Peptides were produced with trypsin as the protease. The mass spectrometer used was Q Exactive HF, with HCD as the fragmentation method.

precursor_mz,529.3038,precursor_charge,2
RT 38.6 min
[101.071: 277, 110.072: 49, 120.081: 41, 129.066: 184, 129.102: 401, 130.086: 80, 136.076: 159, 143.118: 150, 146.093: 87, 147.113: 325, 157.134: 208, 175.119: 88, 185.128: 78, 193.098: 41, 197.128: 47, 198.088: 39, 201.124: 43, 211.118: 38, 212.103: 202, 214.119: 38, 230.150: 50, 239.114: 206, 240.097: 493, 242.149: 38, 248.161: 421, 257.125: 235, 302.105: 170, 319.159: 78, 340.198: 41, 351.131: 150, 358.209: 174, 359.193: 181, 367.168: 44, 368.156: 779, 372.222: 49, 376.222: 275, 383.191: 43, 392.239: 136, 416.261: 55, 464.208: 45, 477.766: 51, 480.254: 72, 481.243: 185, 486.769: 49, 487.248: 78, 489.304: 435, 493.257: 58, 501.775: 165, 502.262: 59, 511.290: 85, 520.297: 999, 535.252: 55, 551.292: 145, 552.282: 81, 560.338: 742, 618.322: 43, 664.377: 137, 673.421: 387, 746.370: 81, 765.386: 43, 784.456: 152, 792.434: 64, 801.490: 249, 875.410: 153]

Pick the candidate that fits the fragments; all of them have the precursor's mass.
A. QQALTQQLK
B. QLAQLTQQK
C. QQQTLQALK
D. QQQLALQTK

Best fit: D

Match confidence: firm
Peak annotations:
  520.297 precursor-H2O^2+
  368.156 b3-NH3
  560.338 y5
  240.097 b2-NH3
  489.304 y4
  248.161 y2
  129.102 y1-H2O
  673.421 y6
  147.113 y1
  101.071 a1
  376.222 y3
  801.490 y7
  257.125 b2
  157.134 int LA-CO
  239.114 b2-H2O
  481.243 b4-NH3
  359.193 y3-NH3
  358.209 y3-H2O
  784.456 y7-NH3
  551.292 b5-H2O
  664.377 b6-H2O
  392.239 y7-H2O^2+
  552.282 b5-NH3
  130.086 y1-NH3
  185.128 int LA
  480.254 b4-H2O
  792.434 b7-H2O
  230.150 y2-H2O
  367.168 b3-H2O
  242.149 int QL